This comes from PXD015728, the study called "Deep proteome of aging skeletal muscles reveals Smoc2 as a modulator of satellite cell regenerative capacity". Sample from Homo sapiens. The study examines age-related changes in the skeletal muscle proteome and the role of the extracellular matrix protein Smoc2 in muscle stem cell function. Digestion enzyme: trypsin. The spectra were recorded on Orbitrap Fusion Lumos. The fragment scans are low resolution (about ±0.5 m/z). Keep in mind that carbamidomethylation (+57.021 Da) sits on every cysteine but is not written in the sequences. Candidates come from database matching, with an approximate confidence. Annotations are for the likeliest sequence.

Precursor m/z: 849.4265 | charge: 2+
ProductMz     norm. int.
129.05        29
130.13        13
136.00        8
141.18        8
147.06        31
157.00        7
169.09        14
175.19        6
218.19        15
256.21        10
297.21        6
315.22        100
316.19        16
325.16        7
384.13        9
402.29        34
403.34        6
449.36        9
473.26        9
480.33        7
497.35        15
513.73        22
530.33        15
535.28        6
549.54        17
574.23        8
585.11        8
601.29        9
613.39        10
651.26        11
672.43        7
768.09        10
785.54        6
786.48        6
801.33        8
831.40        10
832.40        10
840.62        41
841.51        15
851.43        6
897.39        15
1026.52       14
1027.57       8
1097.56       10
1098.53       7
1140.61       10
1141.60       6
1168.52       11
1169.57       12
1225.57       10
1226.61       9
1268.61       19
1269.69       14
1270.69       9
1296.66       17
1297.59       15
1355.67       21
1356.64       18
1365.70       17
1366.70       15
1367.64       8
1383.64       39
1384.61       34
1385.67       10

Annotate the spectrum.
y1-H2O (129.05) | a2 (141.18) | y1 (147.06) | b2 (169.09) | y2 (218.19) | y3 (315.22) | b3 (325.16) | y4 (402.29) | y4 isotope (403.34) | b9++ (449.36) | y5 (473.26) | b5-NH3 (480.33) | b5 (497.35) | b10++ (513.73) | y6 (530.33) | b11++ (549.54) | y7 or y13++ (601.29) | b13++ (613.39) | y8 (672.43) | y9 (801.33) | p-H2O++ (840.62) | b9 (897.39) | b10 (1026.52) | b10 isotope (1027.57) | b11 (1097.56) | b11 isotope (1098.53) | a12 (1140.61) | b12 (1168.52) | b13 (1225.57) | b13 isotope (1226.61) | a14 (1268.61) | b14 (1296.66) | b14 isotope (1297.59) | y15-H2O or a15 (1355.67) | b15-H2O (1365.70) | b15-H2O isotope (1366.70) | b15 (1383.64) | b15 isotope (1384.61)

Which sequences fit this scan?
APRGDVTAEEAAGASPAK
Chance of being right: 99%

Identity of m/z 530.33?
The peak at m/z 530.33 is the ion y6, which here means the last 6 residues (GASPAK), charge 1+.

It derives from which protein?
MARCKS-related protein (MARCKSL1, P49006), residues 8 to 25.